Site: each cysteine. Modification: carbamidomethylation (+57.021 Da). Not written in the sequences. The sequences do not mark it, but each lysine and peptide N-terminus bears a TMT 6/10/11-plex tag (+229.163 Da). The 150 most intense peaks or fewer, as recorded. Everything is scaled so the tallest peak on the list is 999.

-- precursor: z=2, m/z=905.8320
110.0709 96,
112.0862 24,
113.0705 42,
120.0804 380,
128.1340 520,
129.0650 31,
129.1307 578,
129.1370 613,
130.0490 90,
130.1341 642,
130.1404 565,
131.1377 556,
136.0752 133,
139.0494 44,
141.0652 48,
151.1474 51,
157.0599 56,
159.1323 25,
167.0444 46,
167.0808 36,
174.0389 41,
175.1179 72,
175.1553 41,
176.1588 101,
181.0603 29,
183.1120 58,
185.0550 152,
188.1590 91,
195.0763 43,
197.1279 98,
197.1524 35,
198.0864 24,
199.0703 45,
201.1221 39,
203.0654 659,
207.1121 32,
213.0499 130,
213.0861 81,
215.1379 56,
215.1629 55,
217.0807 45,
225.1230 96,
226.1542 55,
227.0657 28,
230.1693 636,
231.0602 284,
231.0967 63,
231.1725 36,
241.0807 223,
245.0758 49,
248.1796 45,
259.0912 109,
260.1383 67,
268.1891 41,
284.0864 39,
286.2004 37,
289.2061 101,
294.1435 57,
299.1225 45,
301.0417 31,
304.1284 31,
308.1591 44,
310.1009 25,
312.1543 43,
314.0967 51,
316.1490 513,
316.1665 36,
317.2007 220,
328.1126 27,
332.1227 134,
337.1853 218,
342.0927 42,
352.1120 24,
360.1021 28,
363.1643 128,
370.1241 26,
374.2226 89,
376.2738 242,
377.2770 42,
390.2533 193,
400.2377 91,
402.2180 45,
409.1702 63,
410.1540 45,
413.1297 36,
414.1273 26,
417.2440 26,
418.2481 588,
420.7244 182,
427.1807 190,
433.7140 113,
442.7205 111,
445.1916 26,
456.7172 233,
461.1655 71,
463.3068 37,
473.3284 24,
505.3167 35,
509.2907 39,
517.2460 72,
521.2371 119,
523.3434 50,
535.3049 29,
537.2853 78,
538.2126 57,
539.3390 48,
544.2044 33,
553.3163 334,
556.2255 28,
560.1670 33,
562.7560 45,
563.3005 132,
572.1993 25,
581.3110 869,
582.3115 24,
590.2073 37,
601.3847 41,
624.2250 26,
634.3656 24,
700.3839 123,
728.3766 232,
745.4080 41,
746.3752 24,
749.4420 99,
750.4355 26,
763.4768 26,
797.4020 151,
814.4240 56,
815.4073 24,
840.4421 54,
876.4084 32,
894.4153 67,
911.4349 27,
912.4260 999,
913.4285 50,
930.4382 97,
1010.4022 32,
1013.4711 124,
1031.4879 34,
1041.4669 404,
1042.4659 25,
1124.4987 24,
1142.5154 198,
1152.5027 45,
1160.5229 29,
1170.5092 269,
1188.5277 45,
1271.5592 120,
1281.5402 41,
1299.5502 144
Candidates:
- STYFS(+79.97)DEEELS(+79.97)D (prob. 99%)
Formula: C68[13C]4H106N13[15N]O36P2; Precursor error: +1.1 ppm; Intensity explained: 62%; Cleavages seen: 7 of 11; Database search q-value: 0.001; Species: Homo sapiens
Annotation:
y2 301.04
y3 414.13
b1 317.20
b2 418.25
b3 581.31
b4 728.38
b6 1010.40
y2-H3PO4 203.07
y3-H3PO4 316.15
y4-H3PO4 445.19
b2-H2O 400.24
b3-H2O 563.30
b5-H3PO4 797.40
b6-H3PO4 912.43
b7-H3PO4 1041.47
b8-H3PO4 1170.51
b9-H3PO4 1299.55
a1 289.21
a2 390.25
a3 553.32
a4 700.38
internal DE-CO 217.08
internal DE-H2O 227.07
internal EE-CO 231.10
internal EE-H2O 241.08
internal DE 245.08
internal EE 259.09
imm(F) 120.08
imm(Y) 136.08
whole tag 230.17
reporter 128.13
reporter 129.13
reporter 129.14
reporter 130.13
reporter 130.14
reporter 131.14
whole tag+i 231.17
b3+i 582.31
b6-H3PO4+i 913.43
b7-H3PO4+i 1042.47

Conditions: The sample was taken from Homo sapiens. Experimental condition: strain: KKU-100; material: biliary tract cancer cells; extract: IMAC phosphopeptide enrichment. The enzyme used for digestion was trypsin. Instrument: Q Exactive.